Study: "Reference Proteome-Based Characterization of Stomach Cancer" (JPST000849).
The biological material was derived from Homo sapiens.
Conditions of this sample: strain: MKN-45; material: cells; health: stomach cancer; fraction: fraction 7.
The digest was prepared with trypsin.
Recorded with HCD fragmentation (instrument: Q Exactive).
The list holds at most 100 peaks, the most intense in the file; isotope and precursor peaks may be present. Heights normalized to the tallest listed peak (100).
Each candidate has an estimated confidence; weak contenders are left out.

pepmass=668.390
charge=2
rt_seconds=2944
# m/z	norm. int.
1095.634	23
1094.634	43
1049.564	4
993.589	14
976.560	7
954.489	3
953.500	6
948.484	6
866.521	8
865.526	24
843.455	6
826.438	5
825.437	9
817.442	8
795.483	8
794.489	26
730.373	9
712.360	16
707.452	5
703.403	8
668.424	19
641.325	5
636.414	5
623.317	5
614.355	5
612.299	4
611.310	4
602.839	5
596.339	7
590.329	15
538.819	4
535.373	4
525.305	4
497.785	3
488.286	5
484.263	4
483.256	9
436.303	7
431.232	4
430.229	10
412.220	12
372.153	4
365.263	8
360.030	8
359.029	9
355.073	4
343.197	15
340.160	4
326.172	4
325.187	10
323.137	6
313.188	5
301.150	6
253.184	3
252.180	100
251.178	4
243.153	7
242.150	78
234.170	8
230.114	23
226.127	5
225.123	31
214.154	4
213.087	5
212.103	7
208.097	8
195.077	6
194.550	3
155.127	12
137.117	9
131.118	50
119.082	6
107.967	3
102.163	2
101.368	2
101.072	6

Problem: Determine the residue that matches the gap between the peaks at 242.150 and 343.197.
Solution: The gap equals 101.047 and corresponds to threonine (T), which has a residue mass of 101.048.

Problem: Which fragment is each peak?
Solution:
- immonium Q, 101.072
- y1-18, 137.117
- y1, 155.127
- int(QT-18), 212.103
- a2, 214.154
- b2-17, 225.123
- b2-17 iso1, 226.127
- int(QT), 230.114
- y2-18, 234.170
- b2, 242.150
- b2 iso1, 243.153
- y2, 252.180
- y2 iso1, 253.184
- int(TQA), 301.150
- b3-18, 325.187
- b3-17, 326.172
- b3, 343.197
- y3, 365.263
- y4, 436.303
- y10-18^2+, 488.286
- y5, 535.373
- y11-18^2+, 538.819
- y12-18^2+, 602.839
- b6-18, 611.310
- b6-17, 612.299
- y6, 636.414
- y7, 707.452
- y8, 794.489
- y9, 865.526
- b10-18, 953.500
- b10-17, 954.489
- y10-17, 976.560
- y10, 993.589
- y11, 1094.634
- y11 iso1, 1095.634

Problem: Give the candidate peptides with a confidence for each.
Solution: LQTQASATVAIPK[Label:13C(6)15N(2)] (prob. 99%)

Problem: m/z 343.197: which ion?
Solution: The identity of the m/z 343.197 peak is b3: the first 3 residues (LQT), charge 1+.